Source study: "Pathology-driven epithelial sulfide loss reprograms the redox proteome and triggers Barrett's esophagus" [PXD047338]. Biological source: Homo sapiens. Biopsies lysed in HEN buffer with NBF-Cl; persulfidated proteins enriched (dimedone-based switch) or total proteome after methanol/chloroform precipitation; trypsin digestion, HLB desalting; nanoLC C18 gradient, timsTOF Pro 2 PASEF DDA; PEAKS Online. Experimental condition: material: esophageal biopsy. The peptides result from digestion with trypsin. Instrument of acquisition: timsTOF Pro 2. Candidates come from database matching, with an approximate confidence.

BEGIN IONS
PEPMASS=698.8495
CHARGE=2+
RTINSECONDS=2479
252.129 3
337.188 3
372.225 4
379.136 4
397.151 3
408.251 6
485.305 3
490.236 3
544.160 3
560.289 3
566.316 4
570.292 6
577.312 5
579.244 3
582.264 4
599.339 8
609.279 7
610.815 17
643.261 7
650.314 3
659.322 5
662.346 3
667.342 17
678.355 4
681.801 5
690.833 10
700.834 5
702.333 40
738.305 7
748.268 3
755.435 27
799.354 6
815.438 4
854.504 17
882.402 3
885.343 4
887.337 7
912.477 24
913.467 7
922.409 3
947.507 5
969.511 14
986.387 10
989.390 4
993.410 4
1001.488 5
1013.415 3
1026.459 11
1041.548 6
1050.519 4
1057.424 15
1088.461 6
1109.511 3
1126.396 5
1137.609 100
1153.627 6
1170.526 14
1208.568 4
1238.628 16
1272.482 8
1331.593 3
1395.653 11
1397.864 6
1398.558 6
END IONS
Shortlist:
1. ASTPAGPIPEAETR - 90%
Modified residues: none; Calculated monoisotopic mass: 1395.6994 Da; Explained intensity: 38%; Protein: Mucin-20 (MUC20, Q8N307); Residues: 68-81; Species: Homo sapiens; Measured neutral mass: 1395.684 Da; Order taken from the database: A1-S2, P4-A5, P9-R14
Assignments:
ion	m/z
y11-H2O^2+	560.29
y12-H2O^2+	610.82
y6	702.33
y7	815.44
y8	912.48
y9	969.51
y11	1137.61
y12	1238.63